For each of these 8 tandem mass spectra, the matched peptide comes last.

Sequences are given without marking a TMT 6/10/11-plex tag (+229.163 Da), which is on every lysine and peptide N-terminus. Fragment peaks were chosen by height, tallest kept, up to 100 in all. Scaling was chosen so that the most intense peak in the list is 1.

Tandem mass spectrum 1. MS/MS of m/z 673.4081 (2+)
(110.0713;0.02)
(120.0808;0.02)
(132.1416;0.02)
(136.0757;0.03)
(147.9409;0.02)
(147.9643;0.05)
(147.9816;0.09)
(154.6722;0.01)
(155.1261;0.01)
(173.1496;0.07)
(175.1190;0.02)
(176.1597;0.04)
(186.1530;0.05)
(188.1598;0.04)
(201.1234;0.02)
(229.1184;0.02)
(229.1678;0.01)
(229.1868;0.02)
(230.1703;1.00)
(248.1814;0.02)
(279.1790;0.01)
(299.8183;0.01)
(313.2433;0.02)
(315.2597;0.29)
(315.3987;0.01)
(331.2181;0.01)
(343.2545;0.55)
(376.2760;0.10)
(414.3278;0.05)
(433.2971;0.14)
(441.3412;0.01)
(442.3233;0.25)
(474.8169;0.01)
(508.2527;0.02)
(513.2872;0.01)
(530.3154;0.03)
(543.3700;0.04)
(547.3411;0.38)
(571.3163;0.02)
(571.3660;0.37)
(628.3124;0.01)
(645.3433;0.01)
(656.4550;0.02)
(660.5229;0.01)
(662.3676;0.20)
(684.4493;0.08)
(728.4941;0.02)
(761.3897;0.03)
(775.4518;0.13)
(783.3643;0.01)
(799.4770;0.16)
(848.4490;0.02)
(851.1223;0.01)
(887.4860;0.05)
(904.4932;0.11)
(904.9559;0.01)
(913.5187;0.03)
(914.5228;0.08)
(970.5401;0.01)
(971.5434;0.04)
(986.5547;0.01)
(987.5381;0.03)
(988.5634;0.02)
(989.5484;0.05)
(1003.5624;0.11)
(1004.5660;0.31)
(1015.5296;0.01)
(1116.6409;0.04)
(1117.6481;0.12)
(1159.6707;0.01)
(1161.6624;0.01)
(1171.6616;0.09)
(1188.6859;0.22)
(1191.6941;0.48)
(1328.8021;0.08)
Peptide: LVEIDNGK 99%
Molecular formula: C54[13C]8H106N12[15N]2O18; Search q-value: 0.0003; Measured neutral mass: 1344.802 Da
Peak annotations: {"376.2760": "y1", "433.2971": "y2", "547.3411": "y3", "662.3676": "y4", "775.4518": "y5", "904.4932": "y6", "1003.5624": "y7", "343.2545": "b1", "442.3233": "b2", "571.3660": "b3", "684.4493": "b4", "799.4770": "b5", "913.5187": "b6", "970.5401": "b7", "530.3154": "y3-NH3", "645.3433": "y4-NH3", "315.2597": "a1", "414.3278": "a2", "543.3700": "a3", "656.4550": "a4", "201.1234": "int(VE-CO)", "229.1184": "int(VE)", "230.1703": "intact tag"}

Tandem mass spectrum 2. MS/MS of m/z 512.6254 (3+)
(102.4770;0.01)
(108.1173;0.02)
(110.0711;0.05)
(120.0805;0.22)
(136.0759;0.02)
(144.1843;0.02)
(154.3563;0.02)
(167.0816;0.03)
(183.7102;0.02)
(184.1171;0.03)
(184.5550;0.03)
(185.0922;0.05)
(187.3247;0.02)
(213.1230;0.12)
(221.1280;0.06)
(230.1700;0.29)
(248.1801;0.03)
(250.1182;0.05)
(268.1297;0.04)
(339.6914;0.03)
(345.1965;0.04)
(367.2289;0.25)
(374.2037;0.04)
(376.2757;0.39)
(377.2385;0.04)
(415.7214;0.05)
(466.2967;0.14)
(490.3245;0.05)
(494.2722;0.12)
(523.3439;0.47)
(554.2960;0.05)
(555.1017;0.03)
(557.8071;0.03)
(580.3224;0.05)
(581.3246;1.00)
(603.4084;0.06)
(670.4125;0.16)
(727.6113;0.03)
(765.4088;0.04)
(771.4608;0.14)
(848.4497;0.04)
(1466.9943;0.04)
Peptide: HVDPSTFFK 99%
Molecular formula: C67[13C]8H112N14[15N]2O18; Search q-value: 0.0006; Measured neutral mass: 1534.854 Da
Peak annotations: {"376.2757": "y1", "523.3439": "y2", "670.4125": "y3", "771.4608": "y4", "367.2289": "b1", "184.1171": "b1²⁺", "466.2967": "b2", "581.3246": "b3", "339.6914": "b4²⁺", "765.4088": "b5", "374.2037": "b5-H2O²⁺", "848.4497": "b6-H2O", "167.0816": "int(PS-H2O)", "185.0922": "int(PS)", "110.0711": "immonium H", "120.0805": "immonium F", "230.1700": "intact tag"}

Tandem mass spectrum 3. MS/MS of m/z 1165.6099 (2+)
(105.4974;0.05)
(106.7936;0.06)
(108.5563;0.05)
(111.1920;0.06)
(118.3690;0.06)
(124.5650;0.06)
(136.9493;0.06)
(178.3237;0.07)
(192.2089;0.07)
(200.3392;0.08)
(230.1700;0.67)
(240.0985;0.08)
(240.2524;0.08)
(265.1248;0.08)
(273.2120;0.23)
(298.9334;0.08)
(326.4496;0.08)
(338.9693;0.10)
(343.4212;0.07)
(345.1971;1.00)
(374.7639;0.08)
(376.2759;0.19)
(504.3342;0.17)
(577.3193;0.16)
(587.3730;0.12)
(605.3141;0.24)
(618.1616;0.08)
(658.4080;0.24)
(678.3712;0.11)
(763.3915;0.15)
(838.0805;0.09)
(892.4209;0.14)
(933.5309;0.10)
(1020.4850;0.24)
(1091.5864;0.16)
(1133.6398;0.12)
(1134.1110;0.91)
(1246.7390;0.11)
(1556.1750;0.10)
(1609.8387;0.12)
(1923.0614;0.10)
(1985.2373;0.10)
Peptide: DPYTGEQISLFQAM[+15.9949]QK 90%
Molecular formula: C98[13C]8H166N22[15N]2O32S; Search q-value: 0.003; Measured neutral mass: 2329.205 Da
Peak annotations: {"376.2759": "y1", "504.3342": "y2", "345.1971": "b1", "605.3141": "b3", "892.4209": "b6", "1020.4850": "b7", "587.3730": "y3-CH4SO", "658.4080": "y4-CH4SO", "933.5309": "y6-CH4SO", "1246.7390": "y9-CH4SO", "577.3193": "a3", "230.1700": "intact tag"}

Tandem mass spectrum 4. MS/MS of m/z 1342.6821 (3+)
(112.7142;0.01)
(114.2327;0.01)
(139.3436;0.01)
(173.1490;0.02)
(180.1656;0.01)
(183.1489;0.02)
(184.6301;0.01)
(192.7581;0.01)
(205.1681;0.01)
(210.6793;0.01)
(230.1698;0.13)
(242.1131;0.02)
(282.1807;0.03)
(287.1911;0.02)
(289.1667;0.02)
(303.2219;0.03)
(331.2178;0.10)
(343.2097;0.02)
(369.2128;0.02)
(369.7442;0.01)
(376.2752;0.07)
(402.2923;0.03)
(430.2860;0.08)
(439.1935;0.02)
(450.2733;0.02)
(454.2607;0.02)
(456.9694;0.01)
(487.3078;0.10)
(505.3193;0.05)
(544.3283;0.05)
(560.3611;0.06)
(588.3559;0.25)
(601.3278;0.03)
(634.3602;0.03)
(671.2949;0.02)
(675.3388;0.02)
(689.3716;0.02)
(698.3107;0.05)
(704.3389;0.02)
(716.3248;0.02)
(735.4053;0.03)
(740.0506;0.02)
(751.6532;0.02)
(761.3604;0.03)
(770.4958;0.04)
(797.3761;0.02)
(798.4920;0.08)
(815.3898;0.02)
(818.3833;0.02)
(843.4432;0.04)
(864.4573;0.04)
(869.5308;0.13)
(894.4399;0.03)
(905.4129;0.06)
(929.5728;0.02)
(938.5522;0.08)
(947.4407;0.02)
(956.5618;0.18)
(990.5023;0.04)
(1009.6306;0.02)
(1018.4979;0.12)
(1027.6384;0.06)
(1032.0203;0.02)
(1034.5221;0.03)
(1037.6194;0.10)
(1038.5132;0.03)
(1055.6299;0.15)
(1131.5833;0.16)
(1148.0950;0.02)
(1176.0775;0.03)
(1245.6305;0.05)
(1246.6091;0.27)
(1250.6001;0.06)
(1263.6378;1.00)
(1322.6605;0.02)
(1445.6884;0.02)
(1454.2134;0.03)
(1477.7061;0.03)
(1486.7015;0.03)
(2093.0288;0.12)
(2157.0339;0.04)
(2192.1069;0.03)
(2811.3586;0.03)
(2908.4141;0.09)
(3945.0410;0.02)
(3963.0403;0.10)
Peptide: TVGTPIASVPGSTNTGTVPGSEKDSESM[+15.9949]ETEEK 90%
Molecular formula: C160[13C]12H284N39[15N]3O65S; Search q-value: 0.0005; Measured neutral mass: 4025.024 Da
Peak annotations: {"376.2752": "y1", "505.3193": "y2", "634.3602": "y3", "735.4053": "y4", "864.4573": "y5", "2157.0339": "y15", "331.2178": "b1", "430.2860": "b2", "487.3078": "b3", "588.3559": "b4", "798.4920": "b6", "869.5308": "b7", "956.5618": "b8", "1055.6299": "b9", "1034.5221": "y7-CH4SO", "1250.6001": "y9-CH4SO", "2093.0288": "y15-CH4SO", "2192.1069": "y16-CH4SO", "1477.7061": "y24-NH3²⁺", "938.5522": "b8-H2O", "1037.6194": "b9-H2O", "303.2219": "a1", "402.2923": "a2", "560.3611": "a4", "770.4958": "a6", "1027.6384": "a9", "242.1131": "int(PGS)", "282.1807": "int(PIA)", "369.2128": "int(GTPI)", "689.3716": "int(SEKD)", "843.4432": "int(PGSEKD)", "230.1698": "intact tag"}

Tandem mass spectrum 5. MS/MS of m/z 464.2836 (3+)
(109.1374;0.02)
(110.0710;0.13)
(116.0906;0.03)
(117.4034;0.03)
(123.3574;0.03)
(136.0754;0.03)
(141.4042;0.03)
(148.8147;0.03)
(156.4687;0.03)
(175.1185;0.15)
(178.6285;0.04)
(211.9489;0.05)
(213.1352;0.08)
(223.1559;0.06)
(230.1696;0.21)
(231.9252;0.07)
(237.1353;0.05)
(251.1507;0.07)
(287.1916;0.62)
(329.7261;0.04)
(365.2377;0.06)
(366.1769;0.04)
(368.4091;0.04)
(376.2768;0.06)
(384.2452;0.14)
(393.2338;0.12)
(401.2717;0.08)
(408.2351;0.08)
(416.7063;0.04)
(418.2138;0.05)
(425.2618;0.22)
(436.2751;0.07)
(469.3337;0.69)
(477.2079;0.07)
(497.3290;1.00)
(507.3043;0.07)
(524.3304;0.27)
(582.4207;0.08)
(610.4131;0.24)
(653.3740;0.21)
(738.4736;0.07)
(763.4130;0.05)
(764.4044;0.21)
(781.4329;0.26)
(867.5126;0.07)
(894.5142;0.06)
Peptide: GPILQEVHLR 99%
Molecular formula: C60[13C]4H108N17[15N]O16; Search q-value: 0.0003; Measured neutral mass: 1389.829 Da
Peak annotations: {"175.1185": "y1", "425.2618": "y3", "213.1352": "y3²⁺", "524.3304": "y4", "653.3740": "y5", "781.4329": "y6", "894.5142": "y7", "287.1916": "b1", "384.2452": "b2", "497.3290": "b3", "610.4131": "b4", "738.4736": "b5", "867.5126": "b6", "408.2351": "y3-NH3", "507.3043": "y4-NH3", "764.4044": "y6-NH3", "469.3337": "a3", "582.4207": "a4", "223.1559": "int(HL-CO)", "237.1353": "int(VH)", "251.1507": "int(HL)", "366.1769": "int(EVH)", "110.0710": "immonium H", "230.1696": "intact tag"}

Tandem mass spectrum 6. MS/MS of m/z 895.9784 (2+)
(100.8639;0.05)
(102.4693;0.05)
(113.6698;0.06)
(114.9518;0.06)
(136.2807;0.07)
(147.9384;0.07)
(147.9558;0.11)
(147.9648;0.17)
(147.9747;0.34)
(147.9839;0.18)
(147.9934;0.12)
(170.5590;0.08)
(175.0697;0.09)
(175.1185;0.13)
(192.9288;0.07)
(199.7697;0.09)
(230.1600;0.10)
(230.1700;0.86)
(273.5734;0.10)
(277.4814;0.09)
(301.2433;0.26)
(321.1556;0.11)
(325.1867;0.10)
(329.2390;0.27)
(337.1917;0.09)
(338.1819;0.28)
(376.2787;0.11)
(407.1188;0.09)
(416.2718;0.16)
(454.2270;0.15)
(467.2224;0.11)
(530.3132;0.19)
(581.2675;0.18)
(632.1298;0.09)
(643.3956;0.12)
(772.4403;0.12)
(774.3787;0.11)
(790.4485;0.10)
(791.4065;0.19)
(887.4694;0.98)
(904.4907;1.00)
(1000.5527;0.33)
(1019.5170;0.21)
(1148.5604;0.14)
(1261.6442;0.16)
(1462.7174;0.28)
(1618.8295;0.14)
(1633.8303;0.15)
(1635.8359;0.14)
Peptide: VSNLEDLPLNEYR 99%
Molecular formula: C76[13C]4H128N19[15N]O26; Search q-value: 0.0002; Measured neutral mass: 1789.942 Da
Peak annotations: {"175.1185": "y1", "338.1819": "y2", "467.2224": "y3", "581.2675": "y4", "791.4065": "y6", "904.4907": "y7", "1019.5170": "y8", "1148.5604": "y9", "1261.6442": "y10", "1462.7174": "y12", "329.2390": "b1", "416.2718": "b2", "530.3132": "b3", "643.3956": "b4", "772.4403": "b5", "887.4694": "b6", "1000.5527": "b7", "321.1556": "y2-NH3", "774.3787": "y6-NH3", "301.2433": "a1", "325.1867": "int(PLN)", "454.2270": "int(PLNE)", "230.1700": "intact tag"}

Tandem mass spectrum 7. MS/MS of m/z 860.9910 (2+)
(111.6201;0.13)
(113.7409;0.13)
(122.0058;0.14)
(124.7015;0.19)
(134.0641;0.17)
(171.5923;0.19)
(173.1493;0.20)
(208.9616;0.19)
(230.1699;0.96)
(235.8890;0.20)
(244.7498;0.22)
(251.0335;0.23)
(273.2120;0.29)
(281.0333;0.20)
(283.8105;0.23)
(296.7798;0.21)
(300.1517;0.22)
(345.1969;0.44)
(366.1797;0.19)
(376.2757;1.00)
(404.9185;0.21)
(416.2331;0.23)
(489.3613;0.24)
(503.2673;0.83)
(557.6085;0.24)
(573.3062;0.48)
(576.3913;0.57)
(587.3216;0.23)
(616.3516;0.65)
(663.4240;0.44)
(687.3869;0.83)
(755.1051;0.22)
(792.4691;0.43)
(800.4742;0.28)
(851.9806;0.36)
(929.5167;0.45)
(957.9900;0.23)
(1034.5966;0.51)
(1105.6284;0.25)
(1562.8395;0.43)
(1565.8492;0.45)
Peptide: DASLALEESSLK 99%
Molecular formula: C69[13C]8H131N15[15N]2O26; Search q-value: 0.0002; Measured neutral mass: 1719.967 Da
Peak annotations: {"376.2757": "y1", "489.3613": "y2", "576.3913": "y3", "663.4240": "y4", "792.4691": "y5", "1034.5966": "y7", "1105.6284": "y8", "345.1969": "b1", "416.2331": "b2", "503.2673": "b3", "616.3516": "b4", "687.3869": "b5", "800.4742": "b6", "929.5167": "b7", "851.9806": "precursor-H2O²⁺", "230.1699": "intact tag"}

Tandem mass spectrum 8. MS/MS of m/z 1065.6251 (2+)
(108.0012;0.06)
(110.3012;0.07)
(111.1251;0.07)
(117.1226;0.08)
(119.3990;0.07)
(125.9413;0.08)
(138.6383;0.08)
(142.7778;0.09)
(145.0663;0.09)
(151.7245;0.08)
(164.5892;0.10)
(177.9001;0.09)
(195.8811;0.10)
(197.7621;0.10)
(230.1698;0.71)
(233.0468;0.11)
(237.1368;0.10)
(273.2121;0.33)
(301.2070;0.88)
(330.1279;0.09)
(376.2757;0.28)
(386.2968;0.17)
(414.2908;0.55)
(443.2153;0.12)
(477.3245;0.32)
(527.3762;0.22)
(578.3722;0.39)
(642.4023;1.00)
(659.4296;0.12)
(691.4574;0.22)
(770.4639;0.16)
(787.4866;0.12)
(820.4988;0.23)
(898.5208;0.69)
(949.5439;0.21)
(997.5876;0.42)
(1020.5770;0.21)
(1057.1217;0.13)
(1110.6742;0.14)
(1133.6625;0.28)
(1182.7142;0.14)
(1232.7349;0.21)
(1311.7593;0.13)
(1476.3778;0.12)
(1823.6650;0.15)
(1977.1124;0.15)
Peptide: AILDQQVLAEELTTK 99%
Molecular formula: C89[13C]8H166N20[15N]2O30; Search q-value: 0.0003; Measured neutral mass: 2129.236 Da
Peak annotations: {"376.2757": "y1", "477.3245": "y2", "578.3722": "y3", "691.4574": "y4", "820.4988": "y5", "949.5439": "y6", "1020.5770": "y7", "1133.6625": "y8", "1232.7349": "y9", "301.2070": "b1", "414.2908": "b2", "527.3762": "b3", "642.4023": "b4", "770.4639": "b5", "898.5208": "b6", "997.5876": "b7", "1110.6742": "b8", "273.2121": "a1", "386.2968": "a2", "1057.1217": "precursor-NH3²⁺", "330.1279": "int(AEE)", "443.2153": "int(LAEE)", "230.1698": "intact tag"}

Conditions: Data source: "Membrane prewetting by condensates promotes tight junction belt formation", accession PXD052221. Source organism: Canis lupus familiaris. The digest was prepared with trypsin. Mass spectrometer used: Orbitrap Fusion Lumos.